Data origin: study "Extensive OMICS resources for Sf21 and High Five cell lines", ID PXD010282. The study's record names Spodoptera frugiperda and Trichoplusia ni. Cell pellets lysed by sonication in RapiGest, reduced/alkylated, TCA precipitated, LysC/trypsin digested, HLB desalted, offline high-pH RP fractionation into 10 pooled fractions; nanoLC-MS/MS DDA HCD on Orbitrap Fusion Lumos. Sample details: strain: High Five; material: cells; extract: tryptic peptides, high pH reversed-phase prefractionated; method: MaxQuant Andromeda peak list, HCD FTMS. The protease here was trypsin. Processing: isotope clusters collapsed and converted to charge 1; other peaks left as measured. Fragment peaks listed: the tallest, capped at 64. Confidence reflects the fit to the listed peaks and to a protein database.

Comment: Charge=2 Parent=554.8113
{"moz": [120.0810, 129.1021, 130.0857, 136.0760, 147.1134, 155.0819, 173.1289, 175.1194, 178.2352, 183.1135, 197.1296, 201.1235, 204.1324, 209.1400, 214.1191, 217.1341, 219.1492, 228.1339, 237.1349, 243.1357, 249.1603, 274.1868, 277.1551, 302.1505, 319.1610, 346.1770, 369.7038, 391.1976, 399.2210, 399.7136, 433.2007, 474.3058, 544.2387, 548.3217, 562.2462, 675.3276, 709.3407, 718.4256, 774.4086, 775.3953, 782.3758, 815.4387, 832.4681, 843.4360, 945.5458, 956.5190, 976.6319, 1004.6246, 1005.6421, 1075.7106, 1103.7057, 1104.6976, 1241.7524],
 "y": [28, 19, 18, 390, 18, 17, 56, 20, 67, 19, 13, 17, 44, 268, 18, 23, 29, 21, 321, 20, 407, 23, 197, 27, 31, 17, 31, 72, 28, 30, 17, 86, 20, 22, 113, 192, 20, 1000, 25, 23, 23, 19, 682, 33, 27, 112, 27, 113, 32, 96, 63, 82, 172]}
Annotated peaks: {"175.1194": "y1", "274.1868": "y2", "474.3058": "y4", "718.4256": "y6", "832.4681": "y7", "945.5458": "y8", "277.1551": "b2", "391.1976": "b3", "815.4387": "y7-NH3", "249.1603": "a2", "173.1289": "TV-CO internal", "183.1135": "TV-H2O internal", "201.1235": "TV internal", "228.1339": "LN internal", "346.1770": "PFT internal", "120.0810": "F immonium", "136.0760": "Y immonium"}
Best match: YLNPFTVVR
Confidence: 99%
Formula: C53H81N13O13 | Calculated monoisotopic mass: 1107.6077 Da | Explained intensity: 58% | Bonds covered: 6 of 8 | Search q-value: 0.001 | Species: Trichoplusia ni | Measured neutral mass: 1107.608 Da | Residues the ladder does not order: P4-F5, T6-V7